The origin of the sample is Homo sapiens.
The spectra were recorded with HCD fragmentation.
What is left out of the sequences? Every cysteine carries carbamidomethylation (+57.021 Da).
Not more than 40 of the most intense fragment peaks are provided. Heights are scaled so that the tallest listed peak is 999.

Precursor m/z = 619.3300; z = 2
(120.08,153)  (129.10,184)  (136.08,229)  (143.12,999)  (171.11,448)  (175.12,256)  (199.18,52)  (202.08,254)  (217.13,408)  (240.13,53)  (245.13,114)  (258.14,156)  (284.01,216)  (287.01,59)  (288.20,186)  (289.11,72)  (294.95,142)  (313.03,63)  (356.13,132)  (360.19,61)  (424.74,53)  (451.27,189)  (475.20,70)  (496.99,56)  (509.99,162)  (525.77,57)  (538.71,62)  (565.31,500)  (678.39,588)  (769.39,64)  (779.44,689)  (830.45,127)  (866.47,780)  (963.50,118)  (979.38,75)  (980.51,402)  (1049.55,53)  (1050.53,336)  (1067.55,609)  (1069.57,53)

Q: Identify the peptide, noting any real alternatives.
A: GLSNSTLNYLR (99%)

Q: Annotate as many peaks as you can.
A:
- 175.12: y1
- 288.20: y2
- 451.27: y3
- 565.31: y4
- 678.39: y5
- 779.44: y6
- 866.47: y7
- 980.51: y8
- 1067.55: y9
- 171.11: b2
- 258.14: b3
- 424.74: y7-H2O++
- 963.50: y8-NH3
- 1049.55: y9-H2O
- 1050.53: y9-NH3
- 525.77: y9-NH3++
- 240.13: b3-H2O
- 769.39: b8-H2O
- 143.12: a2
- 202.08: int(SN)
- 289.11: int(SNS)
- 136.08: imm. Y

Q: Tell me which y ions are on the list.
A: y1, y2, y3, y4, y5, y6, y7, y8 and y9.

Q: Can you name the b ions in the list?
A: b2 and b3.

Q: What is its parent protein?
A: LIM domain-binding protein 1 (LDB1, Q86U70), residues 234 to 244.